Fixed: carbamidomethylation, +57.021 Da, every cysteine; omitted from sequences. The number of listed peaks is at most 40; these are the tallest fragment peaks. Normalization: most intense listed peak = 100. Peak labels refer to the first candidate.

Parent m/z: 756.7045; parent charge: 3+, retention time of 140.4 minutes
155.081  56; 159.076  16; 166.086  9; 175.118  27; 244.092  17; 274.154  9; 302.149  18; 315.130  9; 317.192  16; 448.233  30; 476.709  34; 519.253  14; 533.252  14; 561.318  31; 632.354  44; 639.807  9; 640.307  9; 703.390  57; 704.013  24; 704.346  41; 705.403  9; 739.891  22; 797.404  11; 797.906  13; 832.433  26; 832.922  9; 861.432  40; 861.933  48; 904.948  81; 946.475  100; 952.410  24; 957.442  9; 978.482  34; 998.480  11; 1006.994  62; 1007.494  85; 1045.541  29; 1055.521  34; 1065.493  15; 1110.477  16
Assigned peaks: y1 +R at 175.118; y3 +AA at 317.192; y4 +M at 448.233; y5 +L at 561.318; y6 +A at 632.354; y7 +A at 703.390; y8 +E at 832.433; y9 +N at 946.475; y10 +V at 1045.541; y15(2+) at 797.404; y16(2+) +A at 832.922; y17(2+) +G at 861.432; y18(2+) +S at 904.948; y19(2+) +F at 978.482; y20(2+) +G at 1006.994; y21(2+) +P at 1055.521; y21(3+) at 704.013; b2 +GT at 159.076; b12 at 1110.477; y20-NH3(2+) at 998.480; int. PG at 155.081; int. NE at 244.092; int. PGF at 302.149; int. NEA at 315.130; y21(3+)+i at 704.346; y15(2+)+i at 797.906; y17(2+)+i at 861.933; y20(2+)+i at 1007.494
Call: GTPGFSGADLANLVNEAALMAAR and a sodium ion in place of a proton (+21.982 Da), position not fixed by the fragments
Posterior probability: 0.90
Source protein: ATP-dependent zinc metalloprotease FtsH (ftsH, Q5LNU8)
Location: 356-378
Precursor neutral mass: 2267.092 Da

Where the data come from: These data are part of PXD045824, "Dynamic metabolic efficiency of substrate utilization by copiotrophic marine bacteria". The study covers Alteromonas macleodii and Ruegeria pomeroyi DSS-3. Sample conditions: strain: DSS-3; material: cells; medium: glucose + acetate. The protease here was trypsin. Mass spectrometer: Orbitrap Fusion.